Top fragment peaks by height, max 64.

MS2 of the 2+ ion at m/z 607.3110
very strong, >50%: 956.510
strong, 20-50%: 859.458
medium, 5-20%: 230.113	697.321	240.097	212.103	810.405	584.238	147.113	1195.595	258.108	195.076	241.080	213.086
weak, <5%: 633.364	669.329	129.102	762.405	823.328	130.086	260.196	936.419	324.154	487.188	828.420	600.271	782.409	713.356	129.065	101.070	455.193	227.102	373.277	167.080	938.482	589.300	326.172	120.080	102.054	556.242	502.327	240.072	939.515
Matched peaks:
956.510 y8
859.458 y7
230.113 a2
697.321 internal-PPEMEL
240.097 b2-H2O
584.238 internal-PPEME
147.113 y1
258.108 b2
241.080 b2-NH3
633.364 y5
129.102 y1-H2O
762.405 y6
823.328 b7-H2O
130.086 y1-NH3
260.196 y2
936.419 b8-H2O
324.154 internal-EPP
487.188 internal-PEME
600.271 internal-PEMEL
713.356 internal-PEMELL
101.070 a1
455.193 internal-PPEM
227.102 internal-EP
373.277 y3
102.054 imm E
502.327 y4
Candidates, best first: {"QEPPEMELLK": "near certain"}
Mods: none; Formula: C53H88N12O18S; Theoretical neutral mass: 1212.6060 Da; Precursor error: +1.2 ppm; Matched intensity: 80%; Bonds covered: 8 of 9

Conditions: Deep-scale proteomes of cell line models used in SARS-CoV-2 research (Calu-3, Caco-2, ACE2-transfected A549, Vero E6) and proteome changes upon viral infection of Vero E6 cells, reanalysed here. Digestion enzyme: trypsin. Spectra from Orbitrap Fusion Lumos.